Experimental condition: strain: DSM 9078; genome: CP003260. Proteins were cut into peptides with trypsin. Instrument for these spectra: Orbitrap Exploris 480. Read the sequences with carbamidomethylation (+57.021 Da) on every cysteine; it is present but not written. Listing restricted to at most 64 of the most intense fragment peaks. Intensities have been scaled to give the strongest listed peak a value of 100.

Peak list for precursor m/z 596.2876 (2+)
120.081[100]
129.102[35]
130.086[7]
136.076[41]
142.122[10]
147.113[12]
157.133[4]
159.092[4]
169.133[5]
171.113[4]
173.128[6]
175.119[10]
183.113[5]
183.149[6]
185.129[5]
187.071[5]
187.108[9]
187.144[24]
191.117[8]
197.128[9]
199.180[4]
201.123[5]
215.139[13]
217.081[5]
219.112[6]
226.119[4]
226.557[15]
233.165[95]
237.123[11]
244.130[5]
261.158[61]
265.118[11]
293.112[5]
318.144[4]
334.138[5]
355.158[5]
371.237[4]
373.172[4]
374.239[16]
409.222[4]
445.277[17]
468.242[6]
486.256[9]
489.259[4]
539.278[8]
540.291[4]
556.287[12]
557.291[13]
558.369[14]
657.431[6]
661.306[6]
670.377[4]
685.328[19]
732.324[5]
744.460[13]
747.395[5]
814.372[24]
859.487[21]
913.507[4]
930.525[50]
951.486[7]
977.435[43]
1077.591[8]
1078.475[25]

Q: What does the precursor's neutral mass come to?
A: 1190.561 Da, obtained as 2 × (m/z − 1.00728).

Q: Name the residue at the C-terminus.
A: It is arginine (R).

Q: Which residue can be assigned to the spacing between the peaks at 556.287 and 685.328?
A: It works out to 129.041, which fits glutamate (E) (residue mass 129.043).

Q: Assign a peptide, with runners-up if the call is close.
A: ITYEEFFSR
Assignment confidence: 99%

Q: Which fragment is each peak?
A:
- F immonium, 120.08
- Y immonium, 136.08
- y1, 175.12
- a2, 187.14
- b2-18, 197.13
- b2, 215.14
- y3, 409.22
- y4, 556.29
- y5, 685.33
- y6, 814.37
- y7, 977.44
- y8, 1078.48

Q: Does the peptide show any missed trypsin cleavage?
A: Missed cleavages: none.

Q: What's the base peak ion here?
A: For m/z 120.081, the assignment is F immonium: the immonium ion of phenylalanine.

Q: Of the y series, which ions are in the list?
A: y1, y3, y4, y5, y6, y7 and y8.

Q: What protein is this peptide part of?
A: Flagellar biosynthetic protein FliP (fliP, U3GKA6), residues 124 to 132.